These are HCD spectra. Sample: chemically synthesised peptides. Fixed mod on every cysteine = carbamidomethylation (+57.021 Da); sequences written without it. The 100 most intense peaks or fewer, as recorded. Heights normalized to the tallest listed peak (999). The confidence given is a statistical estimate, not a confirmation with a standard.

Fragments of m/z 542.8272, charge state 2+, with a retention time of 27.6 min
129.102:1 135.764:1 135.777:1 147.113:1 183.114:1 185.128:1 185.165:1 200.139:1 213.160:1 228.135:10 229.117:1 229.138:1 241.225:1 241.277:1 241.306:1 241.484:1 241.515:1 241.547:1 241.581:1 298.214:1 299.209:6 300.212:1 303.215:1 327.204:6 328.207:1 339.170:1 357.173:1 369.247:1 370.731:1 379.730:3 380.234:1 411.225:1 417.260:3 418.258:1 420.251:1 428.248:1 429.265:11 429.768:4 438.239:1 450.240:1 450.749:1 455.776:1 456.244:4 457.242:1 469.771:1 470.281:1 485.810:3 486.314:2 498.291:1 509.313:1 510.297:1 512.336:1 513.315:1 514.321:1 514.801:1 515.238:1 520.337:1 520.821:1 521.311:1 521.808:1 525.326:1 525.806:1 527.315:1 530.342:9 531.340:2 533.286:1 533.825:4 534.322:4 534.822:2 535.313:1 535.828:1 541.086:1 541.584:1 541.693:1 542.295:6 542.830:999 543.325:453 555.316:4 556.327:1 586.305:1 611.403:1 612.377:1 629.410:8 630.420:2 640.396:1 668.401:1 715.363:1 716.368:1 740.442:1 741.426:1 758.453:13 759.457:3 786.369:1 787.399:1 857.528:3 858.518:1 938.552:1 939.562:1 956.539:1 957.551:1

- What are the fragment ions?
  147.11 [y_1 +K]; 303.22 [y_2 +R]; 417.26 [y_3 +N]; 530.34 [y_4 +I]; 629.41 [y_5 +V]; 758.45 [y_6 +E]; 379.73 [y_6 2+]; 857.53 [y_7 +V]; 429.27 [y_7 2+]; 485.81 [y_8 2+ +L]; 514.32 [y_9 2+ +G]; 228.14 [b_3 +GGL]; 327.20 [b_4 +V]; 456.24 [b_5 +E]; 555.32 [b_6 +V]; 668.40 [b_7 +I]; 938.55 [b_9 +NR]; 469.77 [b_9 2+]; 129.10 [y_1-H2O]; 513.32 [y_4-NH3]; 612.38 [y_5-NH3]; 740.44 [y_6-H2O]; 741.43 [y_6-NH3]; 370.73 [y_6-H2O 2+]; 438.24 [b_5-H2O]; 200.14 [a_3]; 299.21 [a_4]; 428.25 [a_5]; 533.83 [parent-H2O 2+]; 534.32 [parent-NH3 2+]; 542.83 [parent 2+]; 185.17 [int. LV-CO]; 213.16 [int. LV]; 229.12 [int. VE]; 229.14 [b_3 isotope]; 300.21 [a_4 isotope]; 328.21 [b_4 isotope]; 380.23 [y_6 2+ isotope]; 429.77 [y_7 2+ isotope]; 486.31 [y_8 2+ isotope]; 531.34 [y_4 isotope]; 534.82 [parent-NH3 2+ isotope]; 759.46 [y_6 isotope]; 939.56 [b_9 isotope]

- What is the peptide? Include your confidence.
  GGLVEVINRK
Chance of being right: 99%

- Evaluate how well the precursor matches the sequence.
  The theoretical value, m/z 542.8273, yields a relative error of -0.2 ppm.

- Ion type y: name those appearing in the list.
  y1, y2, y3, y4, y5, y6, y7, y8 and y9.

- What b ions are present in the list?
  b3, b4, b5, b6, b7 and b9.

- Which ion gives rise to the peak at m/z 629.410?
  m/z 629.410 is identified as y_5, representing the last 5 residues (VINRK), charge 1+.